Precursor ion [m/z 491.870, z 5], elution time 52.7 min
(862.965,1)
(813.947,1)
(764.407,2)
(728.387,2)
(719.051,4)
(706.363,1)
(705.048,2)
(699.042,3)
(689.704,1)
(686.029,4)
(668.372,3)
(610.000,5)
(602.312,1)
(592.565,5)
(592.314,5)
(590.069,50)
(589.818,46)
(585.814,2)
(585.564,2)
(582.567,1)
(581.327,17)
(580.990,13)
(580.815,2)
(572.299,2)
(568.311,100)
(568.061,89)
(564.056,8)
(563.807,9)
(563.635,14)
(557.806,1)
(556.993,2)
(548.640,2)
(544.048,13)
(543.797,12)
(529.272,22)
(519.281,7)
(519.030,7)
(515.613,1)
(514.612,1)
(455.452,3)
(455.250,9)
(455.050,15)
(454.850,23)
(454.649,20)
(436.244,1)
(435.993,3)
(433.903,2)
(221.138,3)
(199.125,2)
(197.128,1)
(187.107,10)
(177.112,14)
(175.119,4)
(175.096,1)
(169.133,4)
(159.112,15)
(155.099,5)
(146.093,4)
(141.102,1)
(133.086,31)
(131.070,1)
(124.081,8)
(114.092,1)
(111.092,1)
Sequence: VSPVLRDFLERMLVRDPQER
Match confidence: probable
Mods: none; Bonds covered: 7 of 19; Protein match: Serine/threonine-protein kinase PAK 6 (PAK6, Q9NQU5); Species: Homo sapiens; Precursor neutral mass: 2454.314 Da; Order not fixed by the main ion series: V1-S2, P3-D7, L9-E10, M12-D16, P17-E19
Peak identities:
  454.850 y18(5+) iso1
  529.272 y4
  454.649 y18(5+)
  455.050 y18(5+) iso2
  159.112 a2
  563.635 y13(3+)
  187.107 b2
  455.250 y18(5+) iso3
  175.119 y1
  433.903 y10(3+)
  572.299 y9(2+)
  706.363 y11-NH3(2+)
  514.612 y12(3+)

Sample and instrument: The sample under study is from Homo sapiens. The protease used was trypsin. Method used for fragmentation: HCD.